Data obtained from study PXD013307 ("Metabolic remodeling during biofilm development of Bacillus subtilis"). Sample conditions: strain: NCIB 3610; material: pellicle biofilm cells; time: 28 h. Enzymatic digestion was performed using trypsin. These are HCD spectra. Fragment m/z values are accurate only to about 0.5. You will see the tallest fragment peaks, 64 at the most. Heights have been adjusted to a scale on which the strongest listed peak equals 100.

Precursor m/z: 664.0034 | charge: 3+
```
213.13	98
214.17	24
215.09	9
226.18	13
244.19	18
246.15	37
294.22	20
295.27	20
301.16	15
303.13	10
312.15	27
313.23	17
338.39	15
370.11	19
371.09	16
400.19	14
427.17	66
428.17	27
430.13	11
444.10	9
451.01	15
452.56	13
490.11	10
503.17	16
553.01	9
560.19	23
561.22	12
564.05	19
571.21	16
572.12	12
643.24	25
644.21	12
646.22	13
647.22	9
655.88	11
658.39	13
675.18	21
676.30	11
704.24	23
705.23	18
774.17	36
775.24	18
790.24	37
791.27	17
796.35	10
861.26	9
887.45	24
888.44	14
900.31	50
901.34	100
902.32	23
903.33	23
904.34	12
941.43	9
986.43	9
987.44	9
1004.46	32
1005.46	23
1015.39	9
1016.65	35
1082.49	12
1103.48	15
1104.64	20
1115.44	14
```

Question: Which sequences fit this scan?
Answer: KAAENEMIVTLDDQERK
Assignment confidence: high

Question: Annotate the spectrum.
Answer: 303.13 is y2 | 400.19 is b4 | 444.10 is b8(2+) | 503.17 is y8(2+) | 560.19 is y4 | 643.24 is b6 | 644.21 is b6 isotope | 658.39 is b12(2+) | 675.18 is y5 | 676.30 is y5 isotope | 774.17 is b7 | 775.24 is b7 isotope | 790.24 is y6 | 791.27 is y6 isotope | 903.33 is y7 | 904.34 is y7 isotope | 986.43 is b9 | 1004.46 is y8 | 1005.46 is y8 isotope | 1103.48 is y9

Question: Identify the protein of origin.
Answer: Phenylalanine--tRNA ligase beta subunit (pheT, P17922), residues 289 to 305.

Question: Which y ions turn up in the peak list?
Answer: y2, y4, y5, y6, y7, y8 and y9.